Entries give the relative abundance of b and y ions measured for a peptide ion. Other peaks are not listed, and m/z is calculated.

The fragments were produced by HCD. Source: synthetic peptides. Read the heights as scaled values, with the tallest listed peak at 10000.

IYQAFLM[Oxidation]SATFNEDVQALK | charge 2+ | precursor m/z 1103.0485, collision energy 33
147.113 3230 y1
260.197 1890 y2
277.155 3843 b2
331.234 3831 y3
405.213 10000 b3
459.293 5757 y4
476.250 5352 b4
558.361 4758 y5
623.319 2496 b5
673.388 2871 y6
736.403 1161 b6
802.430 1167 y7
916.473 4553 y8
1063.542 2764 y9
1164.589 6514 y10
1235.627 3562 y11
1322.659 7510 y12
1469.694 2449 y13
1582.778 2002 y14

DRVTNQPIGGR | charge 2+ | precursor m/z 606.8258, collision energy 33
175.119 1670 y1
232.140 197 y2
272.135 1290 b2
289.162 433 y3
357.680 257 b6(2+)
499.299 1622 y5
549.312 10000 y10(2+)
627.357 571 y6
714.353 1556 b6
741.400 697 y7
842.448 1359 y8
924.490 859 b8
941.516 1390 y9
1038.533 514 b10

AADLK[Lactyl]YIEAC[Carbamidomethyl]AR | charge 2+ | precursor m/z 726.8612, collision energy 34
143.081 3064 b2
175.119 10000 y1
258.108 9893 b3
371.193 2561 b4
882.414 1711 y7

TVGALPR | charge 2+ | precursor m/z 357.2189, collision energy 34
175.119 5132 y1
201.123 460 b2
258.145 270 b3
272.172 10000 y2
329.182 103 b4
385.256 2271 y3
442.266 35 b5
513.314 48 y5

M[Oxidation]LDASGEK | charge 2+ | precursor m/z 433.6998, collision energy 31
147.113 5386 y1
246.127 180 y5(2+)
261.127 1796 b2
276.155 634 y2
333.177 3552 y3
376.154 800 b3
420.209 2644 y4
447.191 213 b4
491.246 3552 y5
606.273 10000 y6
719.357 4153 y7
720.287 74 b7

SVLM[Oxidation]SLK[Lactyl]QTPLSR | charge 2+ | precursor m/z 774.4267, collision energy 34
175.119 3159 y1
187.108 3694 b2
262.151 1278 y2
300.192 2712 b3
375.235 812 y3
447.227 630 b4
472.288 7026 y4
534.259 380 b5
573.336 3674 y5
624.834 184 y10(2+)
647.343 255 b6
701.394 5381 y6
901.510 8228 y7
1014.594 3152 y8
1101.626 10000 y9
1248.662 1661 y10
1361.746 607 y11

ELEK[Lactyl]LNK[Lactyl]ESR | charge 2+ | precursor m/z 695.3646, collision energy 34
175.119 2732 y1
243.134 1321 b2
262.151 2327 y2
353.180 305 y5(2+)
372.177 284 b3
391.194 1753 y3
509.780 554 y7(2+)
591.310 2598 y4
705.353 8545 y5
818.437 10000 y6
1018.553 5078 y7
1147.595 4148 y8

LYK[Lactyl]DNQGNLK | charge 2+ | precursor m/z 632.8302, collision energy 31
147.113 501 y1
260.197 307 y2
277.155 612 b2
374.240 167 y3
394.698 23 y7(2+)
431.261 681 y4
446.214 17 b7(2+)
477.271 589 b3
494.757 829 y8(2+)
559.320 369 y5
576.288 651 y9(2+)
592.298 134 b4
673.363 685 y6
706.341 10000 b5
788.390 1987 y7
891.421 1071 b7
988.506 2225 y8
1005.464 67 b8
1118.548 20 b9
1151.569 306 y9

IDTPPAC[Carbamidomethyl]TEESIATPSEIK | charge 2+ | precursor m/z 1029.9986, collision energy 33
147.113 1851 y1
229.118 2146 b2
260.197 2964 y2
330.166 1205 b3
389.239 1337 y3
427.219 2028 b4
476.271 850 y4
573.324 9360 y5
674.372 2620 y6
745.409 1990 y7
755.339 378 b7
816.893 524 y15(2+)
858.493 801 y8
865.419 10000 y16(2+)
945.525 1217 y9
985.430 1610 b9
1074.568 1188 y10
1203.610 533 y11
1304.658 1636 y12
1464.689 870 y13
1535.726 473 y14
1632.779 2239 y15

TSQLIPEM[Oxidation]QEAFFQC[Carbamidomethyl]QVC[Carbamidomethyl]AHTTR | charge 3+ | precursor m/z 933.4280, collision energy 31
175.119 4009 y1
189.087 282 b2
276.167 226 y2
317.146 8428 b3
377.214 6099 y3
430.230 10000 b4
514.273 2739 y4
543.314 2070 b5
585.310 1528 y5
1044.503 288 b9
1173.546 264 b10
1244.583 586 b11